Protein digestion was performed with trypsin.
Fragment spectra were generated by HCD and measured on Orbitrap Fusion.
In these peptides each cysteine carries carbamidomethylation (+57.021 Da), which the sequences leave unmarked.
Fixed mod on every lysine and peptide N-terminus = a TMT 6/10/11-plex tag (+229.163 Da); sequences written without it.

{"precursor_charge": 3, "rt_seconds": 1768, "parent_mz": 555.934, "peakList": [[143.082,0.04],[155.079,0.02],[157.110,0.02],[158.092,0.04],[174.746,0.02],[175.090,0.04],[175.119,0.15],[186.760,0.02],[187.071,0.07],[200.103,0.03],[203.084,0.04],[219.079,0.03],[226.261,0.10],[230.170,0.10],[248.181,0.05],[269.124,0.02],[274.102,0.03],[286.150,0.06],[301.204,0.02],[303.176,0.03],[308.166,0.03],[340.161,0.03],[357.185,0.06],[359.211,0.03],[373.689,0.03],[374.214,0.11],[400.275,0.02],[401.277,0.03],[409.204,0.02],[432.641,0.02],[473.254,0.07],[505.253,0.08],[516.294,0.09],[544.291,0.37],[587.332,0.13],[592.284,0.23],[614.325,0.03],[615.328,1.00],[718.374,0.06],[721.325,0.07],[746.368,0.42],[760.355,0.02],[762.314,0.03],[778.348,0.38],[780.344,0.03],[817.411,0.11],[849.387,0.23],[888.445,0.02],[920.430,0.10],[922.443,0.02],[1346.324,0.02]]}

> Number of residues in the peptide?
It contains 15 residues.

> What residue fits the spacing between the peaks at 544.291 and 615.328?
The match is alanine (A): gap 71.037, residue mass 71.037.

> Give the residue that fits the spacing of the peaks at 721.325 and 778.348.
The spacing of 57.023 matches glycine (G), whose residue mass is 57.021.

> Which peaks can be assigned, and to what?
- 175.119: y1
- 303.176: y2
- 374.214: y3
- 505.253: y4
- 592.284: y5
- 721.325: y6
- 778.348: y7
- 849.387: y8
- 920.430: y9
- 359.211: b1
- 473.254: b3
- 544.291: b4
- 615.328: b5
- 746.368: b6
- 817.411: b7
- 888.445: b8
- 157.110: y1-H2O
- 158.092: y1-NH3
- 286.150: y2-NH3
- 357.185: y3-NH3
- 516.294: a4
- 587.332: a5
- 718.374: a6
- 143.082: AA internal
- 175.090: AM-CO internal
- 187.071: GE internal
- 200.103: AQ internal
- 203.084: AM internal
- 219.079: SM internal
- 274.102: GES internal
- 230.170: intact tag

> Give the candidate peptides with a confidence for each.
EGGAAMAAGESMAQR 99%

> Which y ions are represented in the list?
y1, y2, y3, y4, y5, y6, y7, y8 and y9.